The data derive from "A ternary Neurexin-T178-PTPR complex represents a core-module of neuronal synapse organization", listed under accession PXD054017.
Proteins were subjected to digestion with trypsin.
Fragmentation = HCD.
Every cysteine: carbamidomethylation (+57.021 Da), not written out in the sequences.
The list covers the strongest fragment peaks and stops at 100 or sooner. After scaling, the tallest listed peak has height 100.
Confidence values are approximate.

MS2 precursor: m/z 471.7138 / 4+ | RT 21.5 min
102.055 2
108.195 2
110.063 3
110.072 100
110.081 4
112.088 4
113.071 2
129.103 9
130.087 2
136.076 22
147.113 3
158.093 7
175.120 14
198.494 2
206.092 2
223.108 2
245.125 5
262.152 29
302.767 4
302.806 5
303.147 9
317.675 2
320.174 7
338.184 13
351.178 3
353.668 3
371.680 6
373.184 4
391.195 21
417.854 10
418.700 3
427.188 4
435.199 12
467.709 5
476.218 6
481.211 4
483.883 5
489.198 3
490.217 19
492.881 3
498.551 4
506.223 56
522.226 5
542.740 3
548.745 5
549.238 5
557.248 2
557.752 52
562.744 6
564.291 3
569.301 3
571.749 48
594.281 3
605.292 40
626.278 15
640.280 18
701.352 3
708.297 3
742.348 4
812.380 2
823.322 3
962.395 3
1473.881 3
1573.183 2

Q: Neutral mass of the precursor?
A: 1882.826 Da. Working: subtract the proton mass 1.00728 from the m/z, then multiply by 4.

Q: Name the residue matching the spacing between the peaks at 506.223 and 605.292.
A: The gap amounts to 99.069; the matching residue is valine (V) at residue mass 99.068.

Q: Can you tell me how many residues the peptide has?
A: 15 residues.

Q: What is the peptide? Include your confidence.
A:
- YRN(deam)RDEGSYHVDESR (prob. 0.98)

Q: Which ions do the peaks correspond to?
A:
immonium E	102.055
immonium H	110.072
immonium R-NH3	112.088
immonium Y	136.076
y1-NH3	158.093
y1	175.120
y2-NH3	245.125
y2	262.152
y5^2+	303.147
b2	320.174
b5^2+	353.668
y6^2+	371.680
y3-H2O	373.184
y3	391.195
b10^3+	427.188
b3	435.199
b8-H2O^2+	481.211
y12^3+	483.883
y4-NH3	489.198
b8^2+	490.217
b12^3+	498.551
y4	506.223
y13^3+	522.226
b9-H2O^2+	562.744
b9^2+	571.749
y5	605.292
b10^2+	640.280
y6	742.348
b8-NH3	962.395

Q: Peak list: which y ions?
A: y1, y2, y3, y4, y5, y6, y12 and y13.

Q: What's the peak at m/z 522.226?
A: It is y13^3+ at m/z 522.226: the last 13 residues (NRDEGSYHVDESR), charge 3+.

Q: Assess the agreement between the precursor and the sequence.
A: The theoretical value, m/z 471.7121, yields a relative error of +3.5 ppm.

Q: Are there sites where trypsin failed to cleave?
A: 2 missed, following R2 and R4.